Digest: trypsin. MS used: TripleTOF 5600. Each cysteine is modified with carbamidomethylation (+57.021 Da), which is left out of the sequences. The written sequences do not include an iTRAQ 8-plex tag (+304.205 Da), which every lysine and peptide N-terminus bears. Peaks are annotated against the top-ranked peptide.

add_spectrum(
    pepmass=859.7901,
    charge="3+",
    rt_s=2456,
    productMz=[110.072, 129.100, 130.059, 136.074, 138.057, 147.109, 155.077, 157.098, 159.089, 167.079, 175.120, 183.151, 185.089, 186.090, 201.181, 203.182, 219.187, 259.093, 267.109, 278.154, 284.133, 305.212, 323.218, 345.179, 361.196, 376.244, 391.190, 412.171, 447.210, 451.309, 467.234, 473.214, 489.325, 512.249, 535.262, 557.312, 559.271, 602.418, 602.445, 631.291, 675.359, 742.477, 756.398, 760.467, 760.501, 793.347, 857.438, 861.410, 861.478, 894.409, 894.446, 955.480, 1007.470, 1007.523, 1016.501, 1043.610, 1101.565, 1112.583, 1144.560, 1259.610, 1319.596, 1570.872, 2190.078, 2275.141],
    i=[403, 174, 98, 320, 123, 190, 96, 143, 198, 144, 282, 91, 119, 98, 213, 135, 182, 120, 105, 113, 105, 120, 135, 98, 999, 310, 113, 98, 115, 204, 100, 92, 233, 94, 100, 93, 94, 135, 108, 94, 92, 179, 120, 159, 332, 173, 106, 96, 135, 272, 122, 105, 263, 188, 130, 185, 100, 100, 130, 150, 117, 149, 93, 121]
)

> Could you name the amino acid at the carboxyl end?
Arginine, written R.

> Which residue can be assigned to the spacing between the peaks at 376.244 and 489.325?
Here the gap is 113.081, a match for leucine or isoleucine (L/I) with its residue mass of 113.084.

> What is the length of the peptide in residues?
A total of 19 residues.

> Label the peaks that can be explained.
  175.120 y1 +R
  361.196 y2 +W
  793.347 y6
  894.409 y7 +T
  1144.560 y9 +HI
  1101.565 y18²⁺
  376.244 b1 +A
  489.325 b2 +L
  602.418 b3 +L
  760.501 b5 +SA
  1043.610 b7 +PW
  1570.872 b11
  742.477 b5-H2O
  110.072 Imm-H
  136.074 Imm-Y
  159.089 Imm-W
  305.212 cleaved tag

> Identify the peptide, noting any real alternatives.
ALLSAPWYLNHITYGPDWR (99%)

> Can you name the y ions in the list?
y1, y2, y6, y7, y9 and y18.

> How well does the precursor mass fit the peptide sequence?
Calculated m/z 859.7900 implies an error of +0.1 ppm.

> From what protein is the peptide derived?
Beta-hexosaminidase (HEXA, G4XSV9), residues 414 to 432.

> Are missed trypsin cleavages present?
Missed sites: 0.